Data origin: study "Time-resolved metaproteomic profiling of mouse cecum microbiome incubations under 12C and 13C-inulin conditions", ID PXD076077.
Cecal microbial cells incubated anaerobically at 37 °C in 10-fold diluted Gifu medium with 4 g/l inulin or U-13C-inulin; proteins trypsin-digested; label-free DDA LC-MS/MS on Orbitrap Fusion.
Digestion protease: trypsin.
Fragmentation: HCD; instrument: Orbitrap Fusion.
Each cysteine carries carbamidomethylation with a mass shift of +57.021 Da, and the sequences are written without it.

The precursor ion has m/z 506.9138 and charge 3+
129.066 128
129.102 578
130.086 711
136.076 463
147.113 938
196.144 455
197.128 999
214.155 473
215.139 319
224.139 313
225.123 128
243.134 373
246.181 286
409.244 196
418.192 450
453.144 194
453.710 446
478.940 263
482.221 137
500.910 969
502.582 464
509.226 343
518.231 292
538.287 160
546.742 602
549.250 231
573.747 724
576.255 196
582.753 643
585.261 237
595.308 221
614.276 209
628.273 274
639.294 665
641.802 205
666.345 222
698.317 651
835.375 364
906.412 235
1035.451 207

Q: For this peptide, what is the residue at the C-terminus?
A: Lysine, symbol K.

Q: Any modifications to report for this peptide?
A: No modification to report.

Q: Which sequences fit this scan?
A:
#1 QLLEEAHCEYVK, 0.99

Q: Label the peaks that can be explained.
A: 129.102 is y1-18; 130.086 is y1-17; 136.076 is imm Y; 147.113 is y1; 214.155 is a2; 215.139 is int(LE-28); 224.139 is b2-18; 225.123 is b2-17; 243.134 is int(LE); 246.181 is y2; 409.244 is y3; 418.192 is y6^2; 453.144 is int(CEY); 453.710 is y7^2; 482.221 is b8-18^2; 500.910 is precursor-18^3; 509.226 is y8-18^2; 518.231 is y8^2; 538.287 is y4; 546.742 is b9-18^2; 573.747 is y9-18^2; 582.753 is y9^2; 595.308 is b5-18; 628.273 is b10-18^2; 639.294 is y10^2; 666.345 is b6-18; 698.317 is y5; 835.375 is y6; 906.412 is y7; 1035.451 is y8